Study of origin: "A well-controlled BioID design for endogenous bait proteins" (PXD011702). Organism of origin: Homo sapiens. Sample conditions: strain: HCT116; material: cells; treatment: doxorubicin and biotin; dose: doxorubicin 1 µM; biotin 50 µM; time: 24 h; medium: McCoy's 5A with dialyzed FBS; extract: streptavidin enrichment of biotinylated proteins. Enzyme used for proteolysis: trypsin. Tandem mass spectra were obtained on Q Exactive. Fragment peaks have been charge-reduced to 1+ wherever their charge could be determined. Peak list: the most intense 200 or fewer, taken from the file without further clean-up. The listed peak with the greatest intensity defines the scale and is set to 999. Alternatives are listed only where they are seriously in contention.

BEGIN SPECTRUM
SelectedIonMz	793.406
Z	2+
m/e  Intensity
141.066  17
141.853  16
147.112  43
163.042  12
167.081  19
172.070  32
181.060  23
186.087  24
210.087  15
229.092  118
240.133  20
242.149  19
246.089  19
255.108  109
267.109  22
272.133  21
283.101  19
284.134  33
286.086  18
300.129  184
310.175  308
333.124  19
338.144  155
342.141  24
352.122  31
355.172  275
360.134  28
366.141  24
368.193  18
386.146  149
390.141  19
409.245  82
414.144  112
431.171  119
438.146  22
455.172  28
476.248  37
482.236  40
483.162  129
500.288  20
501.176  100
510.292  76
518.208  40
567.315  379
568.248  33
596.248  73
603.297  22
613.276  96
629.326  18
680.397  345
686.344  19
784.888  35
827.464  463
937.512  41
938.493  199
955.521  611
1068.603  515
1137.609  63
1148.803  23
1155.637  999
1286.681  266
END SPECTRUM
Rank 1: AGGNMSIQFLGTVYK
Est. probability: 99%
Modified residues: none
Explained intensity: 78%
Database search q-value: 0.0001
From protein: Propionyl-CoA carboxylase alpha chain, mitochondrial (PCCA, P05165)
Protein positions: 621-635
Taxon: Homo sapiens
Observed mass: 1584.797 Da
Residues whose order the peaks leave open: A1-G3
Peak assignments: [(147.11, "y1+ +K"), (310.18, "y2+ +Y"), (409.25, "y3+ +V"), (510.29, "y4+ +T"), (567.32, "y5+ +G"), (680.40, "y6+ +L"), (827.46, "y7+ +F"), (955.52, "y8+ +Q"), (1068.60, "y9+ +I"), (1155.64, "y10+ +S"), (1286.68, "y11+ +M"), (186.09, "b3+ +AGG"), (300.13, "b4+ +N"), (431.17, "b5+ +M"), (518.21, "b6+ +S"), (937.51, "y8-H2O+"), (938.49, "y8-NH3+"), (283.10, "b4-NH3+"), (414.14, "b5-NH3+"), (501.18, "b6-NH3+"), (613.28, "b7-H2O+"), (272.13, "a4+"), (784.89, "p-NH3++"), (172.07, "internal GN"), (229.09, "internal GGN"), (242.15, "internal IQ"), (246.09, "internal NM"), (333.12, "internal NMS"), (360.13, "internal GGNM"), (390.14, "internal GNMS"), (476.25, "internal SIQF")]